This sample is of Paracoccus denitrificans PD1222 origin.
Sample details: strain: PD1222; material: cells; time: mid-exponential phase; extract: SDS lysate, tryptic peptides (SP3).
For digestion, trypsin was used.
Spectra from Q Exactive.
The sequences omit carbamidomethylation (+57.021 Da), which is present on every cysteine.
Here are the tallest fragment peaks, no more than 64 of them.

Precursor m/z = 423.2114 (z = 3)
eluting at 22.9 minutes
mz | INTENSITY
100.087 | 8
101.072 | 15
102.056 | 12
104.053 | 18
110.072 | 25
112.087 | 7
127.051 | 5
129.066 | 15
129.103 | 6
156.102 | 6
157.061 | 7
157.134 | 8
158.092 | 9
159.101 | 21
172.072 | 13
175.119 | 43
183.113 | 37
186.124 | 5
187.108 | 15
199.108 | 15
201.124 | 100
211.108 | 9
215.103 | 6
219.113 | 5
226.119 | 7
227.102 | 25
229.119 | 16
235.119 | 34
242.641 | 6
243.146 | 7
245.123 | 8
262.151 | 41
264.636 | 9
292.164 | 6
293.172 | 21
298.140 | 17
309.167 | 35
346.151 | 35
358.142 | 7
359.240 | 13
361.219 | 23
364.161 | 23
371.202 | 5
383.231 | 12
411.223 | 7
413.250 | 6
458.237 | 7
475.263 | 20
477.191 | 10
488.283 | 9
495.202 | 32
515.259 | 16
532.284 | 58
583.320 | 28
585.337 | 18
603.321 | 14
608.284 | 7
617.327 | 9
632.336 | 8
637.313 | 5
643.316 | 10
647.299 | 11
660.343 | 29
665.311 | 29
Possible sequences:
- HPEMLGAGNVSR, probability 0.99
Modified residues: none | Molecular formula: C52H86N18O17S | Monoisotopic mass: 1266.6139 Da | Explained intensity: 58% | Bonds covered: 10 of 11 | Protein match: Glutamate racemase (murI, A1B945) | Residues whose order the peaks leave open: H1-P2
Peaks accounted for:
175.12 y1
262.15 y2
361.22 y3
475.26 y4
532.28 y5
603.32 y6
660.34 y7
235.12 b2
364.16 b3
495.20 b4
608.28 b5
665.31 b6
158.09 y1-NH3
245.12 y2-NH3
458.24 y4-NH3
515.26 y5-NH3
643.32 y7-NH3
346.15 b3-H2O
477.19 b4-H2O
647.30 b6-H2O
637.31 a6
101.07 int GA-CO
129.07 int GA
172.07 int GN
187.11 int VS
199.11 int PE-CO
227.10 int PE
358.14 int PEM
102.06 immonium E
104.05 immonium M
110.07 immonium H
112.09 immonium R-NH3